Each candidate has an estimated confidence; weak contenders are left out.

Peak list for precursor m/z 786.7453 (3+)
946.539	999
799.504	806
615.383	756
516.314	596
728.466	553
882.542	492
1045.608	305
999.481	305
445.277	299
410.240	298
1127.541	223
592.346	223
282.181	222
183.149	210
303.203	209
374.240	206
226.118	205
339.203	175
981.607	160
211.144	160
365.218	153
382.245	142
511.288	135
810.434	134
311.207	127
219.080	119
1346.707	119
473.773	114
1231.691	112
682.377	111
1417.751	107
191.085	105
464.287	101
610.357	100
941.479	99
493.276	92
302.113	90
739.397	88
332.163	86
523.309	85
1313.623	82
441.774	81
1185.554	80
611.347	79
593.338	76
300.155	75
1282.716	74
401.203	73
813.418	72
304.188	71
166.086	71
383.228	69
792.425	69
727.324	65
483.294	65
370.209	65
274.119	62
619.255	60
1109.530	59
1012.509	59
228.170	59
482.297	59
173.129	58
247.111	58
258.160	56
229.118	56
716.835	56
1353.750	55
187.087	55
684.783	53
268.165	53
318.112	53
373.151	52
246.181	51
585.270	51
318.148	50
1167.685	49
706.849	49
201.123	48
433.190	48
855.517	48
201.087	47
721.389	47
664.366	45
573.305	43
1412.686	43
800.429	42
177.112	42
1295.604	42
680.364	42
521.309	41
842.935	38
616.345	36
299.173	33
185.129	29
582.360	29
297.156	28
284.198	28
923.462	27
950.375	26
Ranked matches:
  GAPLATVEAMADWVM(+15.99)ALVAAAGVK (very high)
Modifications: oxidation on M15
Theoretical neutral mass: 2357.2123 Da
Error: +0.7 ppm
Bond coverage: 20 of 23
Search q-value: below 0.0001
Source protein: Alpha/beta hydrolase (H16_A1312, Q0KC19)
Protein positions: 66-89
Protein's organism: Cupriavidus necator
Precursor neutral mass: 2357.214 Da
Residues whose order the peaks leave open: G1-P3, V23-K24
Assignments:
  173.129 internal TV-CO
  183.149 internal PL-CO
  185.129 internal LA
  191.085 internal M(+15.99)A-CO
  201.087 internal EA
  201.123 internal TV
  211.144 internal PL
  219.080 internal M(+15.99)A
  226.118 b3
  228.170 y2-H2O
  229.118 internal VE
  246.181 y2
  247.111 internal VM(+15.99)
  274.119 internal DW-CO
  282.181 internal APL
  284.198 internal ALV
  299.173 internal AAGV
  300.155 internal VEA
  302.113 internal DW
  303.203 y3
  311.207 a4
  318.112 internal MAD
  318.148 internal VM(+15.99)A
  332.163 internal M(+15.99)AL
  339.203 b4
  373.151 internal ADW
  374.240 y4
  382.245 a5
  383.228 internal PLAT
  401.203 internal ATVE
  410.240 b5
  433.190 internal WVM(+15.99)
  441.774 y10-CH4SO++
  445.277 y5
  473.773 y10++
  482.297 internal PLATV
  483.294 a6
  493.276 b6-H2O
  511.288 b6
  516.314 y6
  523.309 y11++
  582.360 a7
  592.346 b7-H2O
  610.357 b7
  615.383 y7
  616.345 y12++
  721.389 b8-H2O
  728.466 y8
  739.397 b8
  792.425 b9-H2O
  799.504 y9
  810.434 b9
  882.542 y10-CH4SO
  923.462 b10-H2O
  941.479 b10
  946.539 y10
  981.607 y11-CH4SO
  1012.509 b11
  1045.608 y11
  1109.530 b12-H2O
  1127.541 b12
  1167.685 y12-CH4SO
  1231.691 y12
  1282.716 y13-CH4SO
  1295.604 b13-H2O
  1313.623 b13
  1346.707 y13
  1353.750 y14-CH4SO
  1412.686 b14
  1417.751 y14

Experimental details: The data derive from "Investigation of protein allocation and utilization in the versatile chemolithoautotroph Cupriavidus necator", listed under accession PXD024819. Organism: Cupriavidus necator H16. Sample details: strain: H16 (DSM 428); genome: GCA_000009285.2; material: whole cells; setting: chemostat steady state; medium: minimal medium, ammonium limitation (fructose carbon source); dilution rate: 0.20 per hour. Protease: trypsin. Instrument = Q Exactive HF; fragmentation = HCD.